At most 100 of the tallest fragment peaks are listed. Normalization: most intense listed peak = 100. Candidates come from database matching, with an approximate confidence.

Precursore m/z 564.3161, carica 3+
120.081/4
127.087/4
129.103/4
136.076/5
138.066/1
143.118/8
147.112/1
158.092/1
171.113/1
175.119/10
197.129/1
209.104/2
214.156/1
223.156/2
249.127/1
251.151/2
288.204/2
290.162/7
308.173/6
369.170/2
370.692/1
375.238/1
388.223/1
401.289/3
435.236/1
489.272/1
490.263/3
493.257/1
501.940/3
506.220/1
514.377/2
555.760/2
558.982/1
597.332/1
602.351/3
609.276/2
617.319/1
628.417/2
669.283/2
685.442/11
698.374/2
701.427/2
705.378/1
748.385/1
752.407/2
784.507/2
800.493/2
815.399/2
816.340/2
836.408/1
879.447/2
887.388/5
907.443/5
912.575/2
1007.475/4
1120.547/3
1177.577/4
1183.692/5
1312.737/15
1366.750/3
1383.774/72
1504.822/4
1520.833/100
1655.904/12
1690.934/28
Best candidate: GLHAERDQVGNILIR, high, 99%
Modifications: none
Monoisotopic mass: 1689.9275 Da
Error: -0.6 ppm
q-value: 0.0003
Neutral mass: 1689.926 Da
Stretches of unproven order: G1-L2, R6-D7
Peak labels: 143.118 (a2), 158.092 (y1-NH3), 171.113 (b2), 175.119 (y1), 209.104 (int HA), 223.156 (int LH-CO), 251.151 (int LH), 288.204 (y2), 290.162 (b3-H2O), 308.173 (b3), 401.289 (y3), 514.377 (y4), 628.417 (y5), 685.442 (y6), 752.407 (y13-NH3++), 784.507 (y7), 879.447 (a8), 907.443 (b8), 912.575 (y8), 1177.577 (b11), 1183.692 (y10), 1312.737 (y11), 1366.750 (y12-NH3), 1383.774 (y12), 1520.833 (y13), 1690.934 (p)

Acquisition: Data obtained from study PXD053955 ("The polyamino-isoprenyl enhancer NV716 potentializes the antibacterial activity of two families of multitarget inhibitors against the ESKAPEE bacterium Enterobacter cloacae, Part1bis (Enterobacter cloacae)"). The sample derives from Enterobacter cloacae. Conditions of this sample: strain: ATCC 23355; material: cell lysate; extract: streptavidin enrichment of click-labelled proteins. Enzymatic digestion was performed using trypsin. Acquired on Q Exactive Plus. The peak lists were processed by MaxQuant, which moves fragments of known charge to their 1+ m/z.